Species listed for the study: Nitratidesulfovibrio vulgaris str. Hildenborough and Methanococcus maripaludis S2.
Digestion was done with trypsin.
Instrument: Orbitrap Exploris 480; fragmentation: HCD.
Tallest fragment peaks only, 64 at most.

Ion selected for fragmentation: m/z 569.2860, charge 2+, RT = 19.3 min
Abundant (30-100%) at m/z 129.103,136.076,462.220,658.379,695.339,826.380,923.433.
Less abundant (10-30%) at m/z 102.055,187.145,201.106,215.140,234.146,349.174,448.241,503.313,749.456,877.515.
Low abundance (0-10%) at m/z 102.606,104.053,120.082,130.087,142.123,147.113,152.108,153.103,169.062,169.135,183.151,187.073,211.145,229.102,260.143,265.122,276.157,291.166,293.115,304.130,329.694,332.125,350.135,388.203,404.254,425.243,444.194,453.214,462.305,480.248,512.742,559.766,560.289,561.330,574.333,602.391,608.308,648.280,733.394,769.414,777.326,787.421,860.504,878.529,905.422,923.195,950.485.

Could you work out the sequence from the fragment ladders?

The precursor at m/z 569.2860 with charge 2+ has a neutral mass of 1136.557 Da.

From the C-terminus, the y series, with water plus one proton (19.018) as its origin:
y1 147.113: +128.095 = K
y2 276.157: +129.044 = E
y4 480.248: +204.091 = a gap that fits F + G (order open)
y5 608.308: +128.060 = Q
y6 695.339: +87.031 = S
y7 826.380: +131.041 = M
y8 923.433: +97.053 = P
Last y ion to MH+: 214.13 = a gap that fits L/I + T (order open)

Combined: <214.13>PMSQ<204.091>EK. These steps give only the mass of each gap.

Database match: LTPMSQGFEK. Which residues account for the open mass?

214.13 Da is LT, whose residues add up to 214.132.
204.091 Da is GF, whose residues add up to 204.090.
Peptide mass: 1136.554 Da (calculated).

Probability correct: 99%
Annotation: y8 2+ 462.220; y8 923.433; y6 695.339; y1-H2O 129.103; y7 826.380; a2 187.145; b2 215.140; PM-CO internal 201.106; imm(E) 102.055; y1 147.113; PM internal 229.102; y4 480.248; y8-H2O 2+ 453.214; y9 2+ 512.742; imm(M) 104.053; y8-H2O 905.422; y5 608.308; y1-NH3 130.087; PMSQ internal 444.194; PMSQGF internal 648.280; imm(F) 120.082; y2 276.157
Probable co-eluting peptide: MKQFVVISGK [z=2] - b2 260.143; y3 291.166; b3 388.203; y4 404.254; y6 602.391; y7 749.456; y8 877.515